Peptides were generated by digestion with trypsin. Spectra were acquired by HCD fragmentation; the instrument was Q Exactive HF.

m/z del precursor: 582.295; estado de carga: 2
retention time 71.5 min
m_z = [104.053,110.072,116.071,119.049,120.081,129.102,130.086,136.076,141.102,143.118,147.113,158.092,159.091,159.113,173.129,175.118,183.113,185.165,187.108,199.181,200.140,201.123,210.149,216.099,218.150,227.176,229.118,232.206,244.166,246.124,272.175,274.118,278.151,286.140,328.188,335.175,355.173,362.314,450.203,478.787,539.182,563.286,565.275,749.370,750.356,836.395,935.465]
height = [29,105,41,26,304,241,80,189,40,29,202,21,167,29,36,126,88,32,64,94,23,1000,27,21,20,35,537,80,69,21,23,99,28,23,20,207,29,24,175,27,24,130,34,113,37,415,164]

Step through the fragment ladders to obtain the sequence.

The precursor ion at m/z 582.295 carries charge 2+, so its neutral mass is 1162.575 Da.

y ladder, read from the C-terminal end, beginning with water plus a proton (19.018):
y1 147.113: +128.095 = K
y2 278.151: +131.038 = M
y3 335.175: +57.024 = G
y4 450.203: +115.028 = perhaps D
y5 563.286: +113.083 = L/I
y6 749.370: +186.084 = W
y7 836.395: +87.025 = S
y8 935.465: +99.070 = V
Remainder from the last y ion to MH+: 228.12 = a mass that would fit D + L/I, or E + V

The b series goes from the N-terminus, and its starting value is a proton (1.007):
b2 229.118: +228.111 = a mass that would fit D + L/I, or E + V, or M + P
b3 328.188: +99.070 = V

Partial sequence: [gap 228.111]VSWL[gap 115.028]GMK. Mass does not tell L from I, so L stands for either.

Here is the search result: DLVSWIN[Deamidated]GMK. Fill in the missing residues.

DL weighs 228.111, for the gap of 228.111.
N[Deamidated] weighs 115.027, for the gap of 115.028.
Total: 1162.569 Da calculated, 1162.575 Da from the precursor.

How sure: confident, 99%
Assigned peaks:
imm. M: 104.053
y1-18: 129.102
y1-17: 130.086
y1: 147.113
imm. W: 159.091
internal-VS-28: 159.113
internal-VS: 187.108
a2: 201.123
b2: 229.118
internal-SW-28: 246.124
internal-SW: 274.118
y2: 278.151
internal-IN[Deamidated]G: 286.140
b3: 328.188
y3: 335.175
y4: 450.203
y5: 563.286
y6: 749.370
y7: 836.395
y8: 935.465